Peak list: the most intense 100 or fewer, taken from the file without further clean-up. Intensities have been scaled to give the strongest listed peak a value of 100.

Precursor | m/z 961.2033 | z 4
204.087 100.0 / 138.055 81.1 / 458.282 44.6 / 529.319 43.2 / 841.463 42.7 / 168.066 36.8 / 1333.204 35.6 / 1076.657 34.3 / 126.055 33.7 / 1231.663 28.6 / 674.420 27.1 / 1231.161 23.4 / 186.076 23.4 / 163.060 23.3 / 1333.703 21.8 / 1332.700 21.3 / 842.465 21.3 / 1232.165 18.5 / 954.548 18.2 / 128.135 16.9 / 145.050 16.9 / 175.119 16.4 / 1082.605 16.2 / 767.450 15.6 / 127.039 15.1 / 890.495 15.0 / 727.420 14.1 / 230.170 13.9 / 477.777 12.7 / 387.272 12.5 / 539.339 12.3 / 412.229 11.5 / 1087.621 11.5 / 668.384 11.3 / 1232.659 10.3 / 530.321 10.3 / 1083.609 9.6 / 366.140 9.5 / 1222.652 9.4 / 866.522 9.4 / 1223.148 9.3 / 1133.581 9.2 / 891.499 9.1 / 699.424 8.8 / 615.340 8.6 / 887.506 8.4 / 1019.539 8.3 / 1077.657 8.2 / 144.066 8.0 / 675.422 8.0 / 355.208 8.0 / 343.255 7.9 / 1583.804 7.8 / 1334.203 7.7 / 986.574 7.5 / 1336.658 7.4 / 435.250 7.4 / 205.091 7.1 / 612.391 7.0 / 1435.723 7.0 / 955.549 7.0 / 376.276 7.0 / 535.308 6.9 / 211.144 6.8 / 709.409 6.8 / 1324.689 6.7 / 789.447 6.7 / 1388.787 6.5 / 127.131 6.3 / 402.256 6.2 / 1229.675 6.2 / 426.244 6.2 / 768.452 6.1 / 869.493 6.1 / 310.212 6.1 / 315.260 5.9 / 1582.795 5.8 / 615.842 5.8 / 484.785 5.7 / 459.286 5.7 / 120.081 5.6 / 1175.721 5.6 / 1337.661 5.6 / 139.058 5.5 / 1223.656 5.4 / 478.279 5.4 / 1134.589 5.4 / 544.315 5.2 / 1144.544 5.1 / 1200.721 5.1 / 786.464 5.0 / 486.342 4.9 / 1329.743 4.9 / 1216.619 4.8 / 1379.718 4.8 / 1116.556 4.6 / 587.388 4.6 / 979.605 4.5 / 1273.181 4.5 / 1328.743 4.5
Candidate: (+229.16)-LDAPTNLQFVN(+1378.48)ETDSTVLVR with an M+2 precursor [90%]
Explained intensity: 67%
From protein: Fibronectin (FN1, P02751)
Protein positions: 997-1016
Taxon: Homo sapiens
Fragment matches: Imm-F = 120.081, reporter ion = 127.131, reporter ion = 128.135, HexNAc fragment = 138.055, HexNAc fragment isotope = 139.058, HexNAc fragment = 144.066, HexNAc-2H2O = 168.066, y1 = 175.119, HexNAc-H2O = 186.076, HexNAc = 204.087, HexNAc isotope = 205.091, tag ion = 230.170, a1 = 315.260, b1 = 343.255, HexHexNAc = 366.140, y3 = 387.272, b2 = 458.282, b2 isotope = 459.286, y4 = 486.342, b3 = 529.319, b3 isotope = 530.321, y5 = 587.388, y6 = 674.420, y6 isotope = 675.422, a5 = 699.424, b5-H2O = 709.409, b5 = 727.420, y7 = 789.447, b6 = 841.463, b6 isotope = 842.465, y8 = 890.495, y8 isotope = 891.499, b7 = 954.548, b7 isotope = 955.549, y9 = 1019.539, b8 = 1082.605, b8 isotope = 1083.609, y10-NH3 = 1116.556, y10 = 1133.581, y10 isotope = 1134.589, b9 = 1229.675, Y0 2+ = 1231.161, Y0 2+ isotope = 1231.663, Y0 2+ 2nd isotope = 1232.165, Y0 2+ 3rd isotope = 1232.659, b10 = 1328.743, b10 isotope = 1329.743, Y1 2+ = 1332.700, Y1 2+ isotope = 1333.204, Y1 2+ 2nd isotope = 1333.703, Y1 2+ 3rd isotope = 1334.203, y12 = 1379.718

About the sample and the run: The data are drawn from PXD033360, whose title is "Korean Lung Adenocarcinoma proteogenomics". The origin of the sample is Homo sapiens. Recorded for this sample: material: lung tissue; clinical group: never-smoker lung adenocarcinoma without EGFR or ALK alteration; extract: tryptic peptides, high-pH reversed-phase fraction, global proteome; fraction: 8. The protease here was trypsin. Fragmentation: HCD; instrument: Q Exactive.